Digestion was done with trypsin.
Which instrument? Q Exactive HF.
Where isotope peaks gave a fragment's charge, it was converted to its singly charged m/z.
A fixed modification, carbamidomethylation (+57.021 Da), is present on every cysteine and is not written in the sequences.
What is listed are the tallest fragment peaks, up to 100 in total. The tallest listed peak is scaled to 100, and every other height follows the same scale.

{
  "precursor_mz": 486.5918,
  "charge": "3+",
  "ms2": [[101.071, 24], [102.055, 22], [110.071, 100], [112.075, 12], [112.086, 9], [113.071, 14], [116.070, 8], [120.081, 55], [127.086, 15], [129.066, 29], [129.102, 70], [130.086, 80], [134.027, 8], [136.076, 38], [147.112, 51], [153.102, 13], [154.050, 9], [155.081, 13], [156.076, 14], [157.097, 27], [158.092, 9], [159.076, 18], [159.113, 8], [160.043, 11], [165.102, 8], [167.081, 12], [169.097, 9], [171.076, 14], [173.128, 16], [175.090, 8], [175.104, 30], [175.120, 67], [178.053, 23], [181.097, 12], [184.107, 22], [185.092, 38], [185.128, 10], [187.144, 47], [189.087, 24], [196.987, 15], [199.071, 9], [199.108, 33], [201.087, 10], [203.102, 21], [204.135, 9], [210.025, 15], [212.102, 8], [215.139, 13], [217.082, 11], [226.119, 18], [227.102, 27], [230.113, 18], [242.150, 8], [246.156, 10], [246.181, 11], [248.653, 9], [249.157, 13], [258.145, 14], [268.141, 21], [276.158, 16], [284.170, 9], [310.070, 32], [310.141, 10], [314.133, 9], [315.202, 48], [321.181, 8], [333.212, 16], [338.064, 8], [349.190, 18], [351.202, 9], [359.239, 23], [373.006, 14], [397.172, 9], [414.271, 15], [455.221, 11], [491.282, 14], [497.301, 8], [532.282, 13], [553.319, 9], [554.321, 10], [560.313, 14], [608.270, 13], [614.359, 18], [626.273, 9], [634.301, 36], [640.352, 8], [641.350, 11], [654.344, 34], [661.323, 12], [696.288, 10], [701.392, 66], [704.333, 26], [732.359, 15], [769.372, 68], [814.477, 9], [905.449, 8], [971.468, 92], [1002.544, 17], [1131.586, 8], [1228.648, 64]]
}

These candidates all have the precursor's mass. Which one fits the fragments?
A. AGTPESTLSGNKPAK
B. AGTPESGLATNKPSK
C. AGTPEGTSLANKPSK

A, sequence AGTPESTLSGNKPAK. Matching the b and y ions to the spectrum gives 11 for A, 6 for B and 6 for C.

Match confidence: very strong, 99%
Marked peaks: a2+ = 101.071; imm. E = 102.055; b2+ = 129.066; y1-H2O+ = 129.102; y1-NH3+ = 130.086; y1+ = 147.112; b3-H2O+ = 212.102; b3+ = 230.113; int(LSG) = 258.145; int(PES) = 314.133; y3+ = 315.202; y7++ = 351.202; y6+ = 614.359; b7-H2O+ = 626.273; y7+ = 701.392; y8+ = 814.477; y10+ = 1002.544; y11+ = 1131.586; y12+ = 1228.648